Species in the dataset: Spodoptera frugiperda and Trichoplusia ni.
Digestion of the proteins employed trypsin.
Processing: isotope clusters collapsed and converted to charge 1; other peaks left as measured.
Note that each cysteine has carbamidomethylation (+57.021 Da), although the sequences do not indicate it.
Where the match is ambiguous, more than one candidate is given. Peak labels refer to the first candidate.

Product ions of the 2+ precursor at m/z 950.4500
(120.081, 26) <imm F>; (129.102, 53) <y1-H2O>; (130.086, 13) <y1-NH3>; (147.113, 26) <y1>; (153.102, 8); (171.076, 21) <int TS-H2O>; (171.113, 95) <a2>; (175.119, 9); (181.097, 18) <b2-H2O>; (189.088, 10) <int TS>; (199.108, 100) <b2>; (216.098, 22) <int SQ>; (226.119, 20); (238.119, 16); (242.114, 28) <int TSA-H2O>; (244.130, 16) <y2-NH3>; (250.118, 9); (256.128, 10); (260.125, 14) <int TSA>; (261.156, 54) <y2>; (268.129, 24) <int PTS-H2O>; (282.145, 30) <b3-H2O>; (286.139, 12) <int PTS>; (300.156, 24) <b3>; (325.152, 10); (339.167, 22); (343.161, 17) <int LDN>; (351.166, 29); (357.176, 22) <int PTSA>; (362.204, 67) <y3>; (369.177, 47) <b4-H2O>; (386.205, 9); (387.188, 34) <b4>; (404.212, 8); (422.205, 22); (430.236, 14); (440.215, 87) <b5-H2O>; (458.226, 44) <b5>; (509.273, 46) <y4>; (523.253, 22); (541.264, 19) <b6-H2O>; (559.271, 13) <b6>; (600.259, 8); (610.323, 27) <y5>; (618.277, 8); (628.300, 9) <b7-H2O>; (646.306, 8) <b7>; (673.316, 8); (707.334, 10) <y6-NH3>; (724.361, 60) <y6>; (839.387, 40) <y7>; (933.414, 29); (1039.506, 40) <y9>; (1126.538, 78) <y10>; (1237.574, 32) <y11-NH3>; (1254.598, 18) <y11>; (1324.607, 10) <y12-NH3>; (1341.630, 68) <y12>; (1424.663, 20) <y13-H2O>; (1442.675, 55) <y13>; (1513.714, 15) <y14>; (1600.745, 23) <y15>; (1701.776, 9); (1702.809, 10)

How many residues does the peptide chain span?
Peptide length = 18 residues.

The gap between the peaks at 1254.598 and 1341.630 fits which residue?
That is a gap of 87.032, so it matches serine (S) (residue mass 87.032).

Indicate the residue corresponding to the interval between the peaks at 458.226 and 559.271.
The interval measures 101.045 and matches threonine (T), residue mass 101.048.

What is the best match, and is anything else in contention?
* TPTSATSQSSLDNTFTNK [99%]

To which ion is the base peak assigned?
m/z 199.108: b2, the first 2 residues (TP), charge 1+.

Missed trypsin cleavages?
Count: 0.

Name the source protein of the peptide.
E3 SUMO-protein ligase RanBP2 (LOC118263103, A0A9R0EG43, Spodoptera frugiperda), residues 2287 to 2304 (other genes whose proteins hold it: 1).